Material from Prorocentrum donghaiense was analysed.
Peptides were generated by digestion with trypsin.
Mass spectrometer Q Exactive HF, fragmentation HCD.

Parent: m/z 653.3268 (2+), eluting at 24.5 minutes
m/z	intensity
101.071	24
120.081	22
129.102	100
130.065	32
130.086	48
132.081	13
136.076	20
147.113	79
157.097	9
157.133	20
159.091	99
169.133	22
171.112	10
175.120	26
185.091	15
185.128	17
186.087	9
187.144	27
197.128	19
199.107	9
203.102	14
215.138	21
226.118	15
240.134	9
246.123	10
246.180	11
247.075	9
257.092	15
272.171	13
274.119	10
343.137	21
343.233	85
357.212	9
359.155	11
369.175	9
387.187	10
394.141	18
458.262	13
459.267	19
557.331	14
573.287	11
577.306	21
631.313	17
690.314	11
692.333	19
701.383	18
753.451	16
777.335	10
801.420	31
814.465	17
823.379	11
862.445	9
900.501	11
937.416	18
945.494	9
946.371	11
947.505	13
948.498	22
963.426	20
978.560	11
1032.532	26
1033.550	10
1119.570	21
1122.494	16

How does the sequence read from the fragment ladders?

The precursor, m/z 653.3268 with charge state 2+, has neutral mass 1304.639 Da.

Series: y; read from: C-terminus; start: water plus a proton (19.018):
y1 147.113: +128.095 = K
y2 246.180: +99.067 = V
y3 343.233: +97.053 = P
y4 458.262: +115.029 = D
y5 573.287: +115.025 = D
y6 701.383: +128.096 = K
y7 814.465: +113.082 = L/I
y8 945.494: +131.029 = M
y9 1032.532: +87.038 = S
y10 1119.570: +87.038 = S
Last y -> MH+ (whole peptide): 186.08 = W

Series: b; read from: N-terminus; start: a proton (1.007):
b2 274.119: +273.112 = maybe S + W; order not shown
b(n) 963.426: +689.307 = a stretch that the mass alone does not identify
Taking water and the last b ion from MH+ leaves 324.21 = a stretch that the mass alone does not identify

The spectrum matches WSSMIKDDPVK, whose calculated mass is 1304.643 Da. Telling L from I takes more than these masses.

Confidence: firm, 99%
Fragment matches: 129.102 [y1-H2O] | 159.091 [imm W] | 343.233 [y3] | 147.113 [y1] | 130.086 [y1-NH3] | 1032.532 [y9] | 343.137 [b3-H2O] | 1119.570 [y10] | 963.426 [b8] | 701.383 [y6] | 814.465 [y7] | 458.262 [y4] | 573.287 [y5] | 359.155 [internal KDD] | 246.180 [y2] | 246.123 [a2] | 274.119 [b2] | 357.212 [internal IKD] | 945.494 [y8]